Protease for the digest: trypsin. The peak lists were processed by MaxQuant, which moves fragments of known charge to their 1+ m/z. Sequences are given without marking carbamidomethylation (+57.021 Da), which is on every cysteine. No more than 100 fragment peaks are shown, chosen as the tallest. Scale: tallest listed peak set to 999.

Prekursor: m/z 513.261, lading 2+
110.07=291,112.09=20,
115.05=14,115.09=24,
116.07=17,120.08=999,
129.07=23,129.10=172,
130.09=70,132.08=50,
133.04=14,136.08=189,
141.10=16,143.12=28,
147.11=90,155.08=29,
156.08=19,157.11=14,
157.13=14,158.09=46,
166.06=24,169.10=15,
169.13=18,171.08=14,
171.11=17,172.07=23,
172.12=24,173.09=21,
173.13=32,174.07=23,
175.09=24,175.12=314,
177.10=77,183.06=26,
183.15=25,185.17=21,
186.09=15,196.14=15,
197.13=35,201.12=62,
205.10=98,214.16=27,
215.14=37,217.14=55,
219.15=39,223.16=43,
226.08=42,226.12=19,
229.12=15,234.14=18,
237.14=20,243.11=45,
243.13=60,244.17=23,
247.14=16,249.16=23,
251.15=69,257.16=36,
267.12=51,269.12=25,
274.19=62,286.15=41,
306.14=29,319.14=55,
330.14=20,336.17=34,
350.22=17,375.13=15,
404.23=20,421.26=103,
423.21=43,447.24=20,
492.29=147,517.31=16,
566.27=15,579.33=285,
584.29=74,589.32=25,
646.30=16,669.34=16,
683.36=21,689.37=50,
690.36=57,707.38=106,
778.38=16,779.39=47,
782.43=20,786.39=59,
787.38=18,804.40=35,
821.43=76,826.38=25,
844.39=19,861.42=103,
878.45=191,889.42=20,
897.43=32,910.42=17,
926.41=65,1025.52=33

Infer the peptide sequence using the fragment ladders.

From precursor m/z 513.261 and charge 2+, the neutral mass comes to 1024.507 Da.

y ions read from the C-terminal end; the starting point is water plus a proton (19.018):
y1 175.12: +156.10 = R
y2 274.19: +99.07 = V
y3 421.26: +147.07 = F
y4 492.29: +71.03 = A
y5 579.33: +87.04 = S
y6 707.38: +128.05 = Q
y7 821.43: +114.05 = N
y8 878.45: +57.02 = G
Step from the last y ion to MH+: 147.06 = F

Beginning at a proton (1.007), read the b ions from the N-terminus:
b2 205.10: +204.09 = possibly F + G
b3 319.14: +114.04 = N

The match is the peptide FGNQSAFVR. Its calculated mass is 1024.509 Da.

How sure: 0.99
Fragment assignments:
mz,ion
112.09,immonium R-NH3
120.08,immonium F
157.11,y1-H2O
158.09,y1-NH3
172.07,GN internal
175.12,y1
177.10,a2
205.10,b2
219.15,FV-CO internal
243.11,NQ internal
247.14,FV internal
257.16,y2-NH3
274.19,y2
306.14,SAF internal
319.14,b3
330.14,NQS internal
404.23,y3-NH3
421.26,y3
492.29,y4
579.33,y5
689.37,y6-H2O
690.36,y6-NH3
707.38,y6
804.40,y7-NH3
821.43,y7
861.42,y8-NH3
878.45,y8
1025.52,parent